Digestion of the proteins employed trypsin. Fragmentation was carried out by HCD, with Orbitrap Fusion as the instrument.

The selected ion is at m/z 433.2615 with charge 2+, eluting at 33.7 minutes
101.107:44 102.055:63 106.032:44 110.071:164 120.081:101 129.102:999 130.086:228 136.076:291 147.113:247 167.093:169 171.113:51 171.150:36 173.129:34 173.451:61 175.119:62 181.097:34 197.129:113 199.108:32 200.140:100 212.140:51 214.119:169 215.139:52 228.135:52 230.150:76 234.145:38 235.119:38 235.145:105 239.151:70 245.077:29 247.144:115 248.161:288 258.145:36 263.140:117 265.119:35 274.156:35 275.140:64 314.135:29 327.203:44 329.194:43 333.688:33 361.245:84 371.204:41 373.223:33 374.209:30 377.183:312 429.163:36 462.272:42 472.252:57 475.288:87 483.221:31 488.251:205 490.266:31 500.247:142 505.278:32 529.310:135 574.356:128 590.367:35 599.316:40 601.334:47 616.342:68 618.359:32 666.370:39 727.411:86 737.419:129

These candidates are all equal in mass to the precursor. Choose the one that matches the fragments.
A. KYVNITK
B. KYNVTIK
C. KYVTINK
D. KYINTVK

A: KYVNITK. Looking at matched b and y ions, we get 8 for A, 5 for B, 4 for C and 3 for D.

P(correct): 0.99
Annotated peaks: y1 147.113 | y2 248.161 | y3 361.245 | y4 475.288 | y5 574.356 | y6 737.419 | b4 505.278 | b5 618.359 | y1-H2O 129.102 | y1-NH3 130.086 | y2-H2O 230.150 | b2-H2O 274.156 | b2-NH3 275.140 | b3-H2O 373.223 | b3-NH3 374.209 | b4-NH3 488.251 | b5-NH3 601.334 | a1 101.107 | a5 590.367 | int. VNI 327.203 | int. YVN 377.183 | int. YVNI 490.266 | imm Y 136.076